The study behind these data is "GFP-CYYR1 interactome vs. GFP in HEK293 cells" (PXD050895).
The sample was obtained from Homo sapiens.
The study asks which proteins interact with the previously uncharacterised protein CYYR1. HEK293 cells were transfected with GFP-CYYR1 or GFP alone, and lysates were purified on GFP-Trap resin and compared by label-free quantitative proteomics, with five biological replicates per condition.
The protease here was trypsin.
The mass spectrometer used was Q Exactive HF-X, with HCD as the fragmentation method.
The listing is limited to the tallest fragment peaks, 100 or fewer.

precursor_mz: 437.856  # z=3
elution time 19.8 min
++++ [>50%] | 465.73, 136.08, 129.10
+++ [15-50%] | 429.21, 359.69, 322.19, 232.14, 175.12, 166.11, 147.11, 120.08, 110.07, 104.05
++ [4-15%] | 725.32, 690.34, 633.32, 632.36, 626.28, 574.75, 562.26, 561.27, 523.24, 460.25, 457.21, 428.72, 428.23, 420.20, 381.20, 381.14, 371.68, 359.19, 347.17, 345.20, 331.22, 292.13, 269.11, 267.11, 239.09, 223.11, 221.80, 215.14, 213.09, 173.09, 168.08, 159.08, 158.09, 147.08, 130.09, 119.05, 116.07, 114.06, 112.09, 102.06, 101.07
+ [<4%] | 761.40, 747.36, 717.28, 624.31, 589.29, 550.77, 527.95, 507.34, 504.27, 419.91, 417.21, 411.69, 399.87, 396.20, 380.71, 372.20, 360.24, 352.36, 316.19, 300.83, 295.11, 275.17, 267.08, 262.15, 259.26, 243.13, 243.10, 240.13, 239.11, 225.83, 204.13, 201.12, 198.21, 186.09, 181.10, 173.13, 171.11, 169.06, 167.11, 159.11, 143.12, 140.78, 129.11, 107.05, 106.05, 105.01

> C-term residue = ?
Arginine, i.e. R.

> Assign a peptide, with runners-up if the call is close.
- YCDPDSYHRR (near certain, 99%)

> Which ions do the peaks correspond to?
110.07 imm H
112.09 imm R-NH3
129.11 imm R
136.08 imm Y
158.09 y1-NH3
166.11 y2^2+
175.12 y1
239.09 a2
331.22 y2
359.69 y5^2+
457.21 y7-NH3^2+
465.73 y7^2+
523.24 y8^2+
574.75 y9^2+

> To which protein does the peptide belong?
Splicing factor U2AF 65 kDa subunit (U2AF2, P26368), residues 463 to 472.

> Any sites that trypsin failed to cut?
Number missed: 1, directly after R9.

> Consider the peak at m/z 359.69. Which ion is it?
For m/z 359.69, the assignment is y5^2+: the last 5 residues (SYHRR), charge 2+.

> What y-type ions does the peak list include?
y1, y2, y5, y7, y8 and y9.